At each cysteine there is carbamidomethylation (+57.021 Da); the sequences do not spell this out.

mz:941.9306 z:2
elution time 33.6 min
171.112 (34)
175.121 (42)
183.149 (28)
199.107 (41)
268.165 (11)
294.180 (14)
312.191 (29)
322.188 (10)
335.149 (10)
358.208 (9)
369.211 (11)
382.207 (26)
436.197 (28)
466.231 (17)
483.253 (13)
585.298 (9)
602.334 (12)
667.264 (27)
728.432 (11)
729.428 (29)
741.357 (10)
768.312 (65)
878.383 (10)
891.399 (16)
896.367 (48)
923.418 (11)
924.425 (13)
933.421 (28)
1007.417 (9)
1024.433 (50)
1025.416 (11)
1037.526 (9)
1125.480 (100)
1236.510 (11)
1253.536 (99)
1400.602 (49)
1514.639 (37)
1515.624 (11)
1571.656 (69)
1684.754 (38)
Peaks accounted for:
175.121  y1 +R
335.149  y2 +C
436.197  y3 +T
667.264  y5 +CA
768.312  y6 +T
896.367  y7 +Q
1024.433  y8 +Q
1125.480  y9 +T
1253.536  y10 +Q
1400.602  y11 +F
1514.639  y12 +N
1571.656  y13 +G
1684.754  y14 +L
891.399  y15 2+ +P
199.107  b2 +TP
312.191  b3 +L
369.211  b4 +G
483.253  b5 +N
1007.417  y8-NH3
1236.510  y10-NH3
294.180  b3-H2O
466.231  b5-NH3
741.357  b7-NH3
171.112  a2
933.421  prec-NH3 2+
268.165  PLG internal
382.207  PLGN internal
Match: TPLGNFQTQQTCATCR
ID confidence: very high, 99%
Modified residues: only the fixed ones; Chemical formula: C76H123N25O27S2; Monoisotopic mass: 1881.8462 Da; Error: +0.3 ppm; Explained intensity: 84%; Cleavages seen: 14 of 15; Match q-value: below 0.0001; Organism: Phaeodactylum tricornutum

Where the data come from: The sample originates from Phaeodactylum tricornutum. Sample details: material: cells. Digestion was done with trypsin. For these measurements the instrument was Q Exactive Plus.